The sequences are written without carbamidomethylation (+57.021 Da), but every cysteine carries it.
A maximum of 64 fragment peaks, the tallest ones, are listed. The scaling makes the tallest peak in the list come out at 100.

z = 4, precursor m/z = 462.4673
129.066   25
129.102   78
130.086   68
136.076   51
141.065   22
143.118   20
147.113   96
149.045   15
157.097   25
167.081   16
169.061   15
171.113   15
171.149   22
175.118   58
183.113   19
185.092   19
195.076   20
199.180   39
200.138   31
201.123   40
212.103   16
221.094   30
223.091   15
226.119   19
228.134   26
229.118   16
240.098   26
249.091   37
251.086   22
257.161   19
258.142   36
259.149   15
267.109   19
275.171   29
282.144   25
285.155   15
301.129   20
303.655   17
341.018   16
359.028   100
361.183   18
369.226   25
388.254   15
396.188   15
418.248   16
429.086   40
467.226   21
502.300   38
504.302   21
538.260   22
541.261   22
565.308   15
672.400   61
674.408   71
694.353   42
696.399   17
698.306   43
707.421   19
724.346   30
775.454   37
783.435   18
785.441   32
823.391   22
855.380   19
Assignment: QEINAAVEHAENPCHK (toss-up, 60%)
Assignments:
129.066   25 ?
129.102   78 y1-H2O
130.086   68 y1-NH3
136.076   51 ?
141.065   22 ?
143.118   20 ?
147.113   96 y1
149.045   15 ?
157.097   25 ?
167.081   16 ?
169.061   15 ?
171.113   15 ?
171.149   22 ?
175.118   58 ?
183.113   19 ?
185.092   19 ?
195.076   20 ?
199.180   39 ?
200.138   31 ?
201.123   40 ?
212.103   16 ?
221.094   30 ?
223.091   15 ?
226.119   19 ?
228.134   26 ?
229.118   16 ?
240.098   26 b2-H2O
249.091   37 ?
251.086   22 ?
257.161   19 ?
258.142   36 ?
259.149   15 ?
267.109   19 ?
275.171   29 ?
282.144   25 ?
285.155   15 ?
301.129   20 ?
303.655   17 ?
341.018   16 ?
359.028   100 ?
361.183   18 ?
369.226   25 ?
388.254   15 ?
396.188   15 ?
418.248   16 ?
429.086   40 ?
467.226   21 b4-H2O
502.300   38 ?
504.302   21 ?
538.260   22 b5-H2O
541.261   22 y4
565.308   15 ?
672.400   61 ?
674.408   71 ?
694.353   42 ?
696.399   17 ?
698.306   43 ?
707.421   19 ?
724.346   30 ?
775.454   37 ?
783.435   18 ?
785.441   32 ?
823.391   22 ?
855.380   19 y7

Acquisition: Species listed for the study: Caenorhabditis elegans and Homo sapiens. The peptides result from digestion with trypsin. Which instrument and fragmentation? Q Exactive HF and HCD.